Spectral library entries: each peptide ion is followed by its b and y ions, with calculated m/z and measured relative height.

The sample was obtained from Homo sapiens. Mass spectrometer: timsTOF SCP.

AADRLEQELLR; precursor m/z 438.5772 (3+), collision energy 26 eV
401.287	33	y(3)
414.210	48	b(4)
527.294	50	b(5)
530.330	31	y(4)
570.306	77	b(10)²⁺
586.325	99	y(9)²⁺
621.844	70	y(10)²⁺
656.336	34	b(6)
658.388	34	y(5)
784.395	100	b(7)
900.515	30	y(7)

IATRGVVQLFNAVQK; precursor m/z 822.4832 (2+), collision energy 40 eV
374.240	73	y(3)
445.277	100	y(4)
559.320	56	y(5)
706.388	87	y(6)
825.494	40	b(8)
938.578	23	b(9)
1145.668	13	y(10)

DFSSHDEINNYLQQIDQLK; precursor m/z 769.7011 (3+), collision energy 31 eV
263.103	97	b(2)
503.282	88	y(4)
523.215	100	b(9)²⁺
580.236	77	b(10)²⁺
616.366	69	y(5)
631.841	95	y(10)²⁺
718.310	69	b(12)²⁺
744.425	51	y(6)
818.295	81	b(7)
872.484	38	y(7)
902.910	41	b(15)²⁺
985.568	47	y(8)
1045.422	78	b(9)
1159.465	73	b(10)

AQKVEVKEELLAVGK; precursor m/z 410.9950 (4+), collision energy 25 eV
303.203	42	y(3)
328.198	31	b(3)
374.240	100	y(4)
427.266	44	b(4)
456.761	32	b(8)²⁺
487.324	34	y(5)
493.798	22	y(9)²⁺
521.282	49	b(9)²⁺
556.309	63	b(5)
577.824	56	b(10)²⁺
634.366	40	b(11)²⁺
655.377	38	b(6)
729.451	16	y(7)
912.515	25	b(8)

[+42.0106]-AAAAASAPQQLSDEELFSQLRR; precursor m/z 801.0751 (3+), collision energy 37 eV
256.129	61	b(3)
327.166	100	b(4)
398.203	65	b(5)
485.235	51	b(6)
589.320	56	y(9)²⁺
659.395	27	y(5)
690.349	30	y(11)²⁺
746.891	46	y(12)²⁺
810.921	28	y(13)²⁺
923.476	76	y(15)²⁺
958.995	30	y(16)²⁺
1002.511	58	y(17)²⁺
1038.029	51	y(18)²⁺
1048.590	20	y(8)
1073.548	24	y(19)²⁺
1109.067	22	y(20)²⁺
1109.559	30	b(12)
1177.632	19	y(9)

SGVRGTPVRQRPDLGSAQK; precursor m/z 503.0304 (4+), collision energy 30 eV
346.208	100	y(3)
433.241	60	y(4)
550.296	97	y(10)²⁺
558.299	57	b(6)
597.844	94	b(11)²⁺
603.346	68	y(6)
628.347	76	y(11)²⁺
703.884	69	b(13)²⁺
718.373	24	y(7)
754.421	81	b(8)
815.426	33	y(8)

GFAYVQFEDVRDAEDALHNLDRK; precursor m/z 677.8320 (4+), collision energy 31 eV
205.097	78	b(2)
276.134	71	b(3)
303.214	50	y(2)
391.717	100	y(6)²⁺
418.241	34	y(3)
439.198	73	b(4)
448.259	36	y(7)²⁺
483.778	58	y(8)²⁺
531.325	45	y(4)
538.266	52	b(5)
541.291	83	y(9)²⁺
641.331	37	y(11)²⁺
645.368	67	y(5)
666.325	61	b(6)
698.844	26	y(12)²⁺
749.852	38	b(13)²⁺
782.427	37	y(6)
826.429	60	y(14)²⁺
883.943	60	y(15)²⁺
895.511	42	y(7)
942.436	60	b(8)
948.464	75	y(16)²⁺
966.548	43	y(8)
1021.998	48	y(17)²⁺
1086.027	44	y(18)²⁺

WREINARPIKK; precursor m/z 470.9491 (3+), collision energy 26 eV
463.751	94	b(7)²⁺
485.345	78	y(4)
568.820	78	b(9)²⁺
632.867	100	b(10)²⁺
770.394	96	b(6)
926.495	70	b(7)

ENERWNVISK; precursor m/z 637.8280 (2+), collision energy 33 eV
234.145	79	y(2)
347.229	89	y(3)
373.135	100	b(3)
746.420	96	y(6)
829.359	46	b(6)
928.427	58	b(7)
1041.511	50	b(8)

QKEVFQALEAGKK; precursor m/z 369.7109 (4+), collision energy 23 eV
275.208	37	y(2)
403.266	46	y(4)
416.222	100	b(7)²⁺
472.764	36	b(8)²⁺
485.272	12	b(4)
496.282	48	y(9)²⁺
532.309	58	y(5)
537.285	45	b(9)²⁺
601.314	75	b(11)²⁺
610.338	52	y(11)²⁺
645.393	28	y(6)
831.436	26	b(7)